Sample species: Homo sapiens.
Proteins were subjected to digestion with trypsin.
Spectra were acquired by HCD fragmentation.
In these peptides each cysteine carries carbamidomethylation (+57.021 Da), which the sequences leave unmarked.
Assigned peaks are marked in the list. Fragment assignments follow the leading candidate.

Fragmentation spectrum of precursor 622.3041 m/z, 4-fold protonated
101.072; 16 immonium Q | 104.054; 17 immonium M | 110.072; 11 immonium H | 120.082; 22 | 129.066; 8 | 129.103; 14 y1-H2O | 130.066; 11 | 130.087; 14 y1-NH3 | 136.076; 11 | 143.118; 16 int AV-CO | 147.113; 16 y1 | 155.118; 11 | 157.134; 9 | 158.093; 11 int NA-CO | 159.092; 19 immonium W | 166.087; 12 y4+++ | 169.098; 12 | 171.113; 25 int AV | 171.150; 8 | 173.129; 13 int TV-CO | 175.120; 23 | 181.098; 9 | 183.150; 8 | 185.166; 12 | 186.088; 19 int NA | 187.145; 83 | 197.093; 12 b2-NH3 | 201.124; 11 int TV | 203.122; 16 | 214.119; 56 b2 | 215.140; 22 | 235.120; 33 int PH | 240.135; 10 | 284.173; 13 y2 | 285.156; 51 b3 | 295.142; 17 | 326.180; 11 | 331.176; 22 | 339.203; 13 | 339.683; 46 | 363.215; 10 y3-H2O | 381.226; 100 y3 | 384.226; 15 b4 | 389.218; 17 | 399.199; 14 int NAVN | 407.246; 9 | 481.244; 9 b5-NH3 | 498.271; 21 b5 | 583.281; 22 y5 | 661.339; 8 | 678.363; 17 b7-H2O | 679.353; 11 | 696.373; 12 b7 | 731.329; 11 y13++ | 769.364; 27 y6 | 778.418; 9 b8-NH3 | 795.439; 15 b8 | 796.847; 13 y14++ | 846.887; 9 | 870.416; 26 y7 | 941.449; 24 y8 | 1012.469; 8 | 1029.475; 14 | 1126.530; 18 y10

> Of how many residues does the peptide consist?
It has 23 residues.

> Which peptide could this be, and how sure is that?
1. VNAVNPTVVMTSM[+15.9949]GQATWSDPHK: 0.95
2. VNAVNPTVVM[+15.9949]TSMGQATWSDPHK: 0.05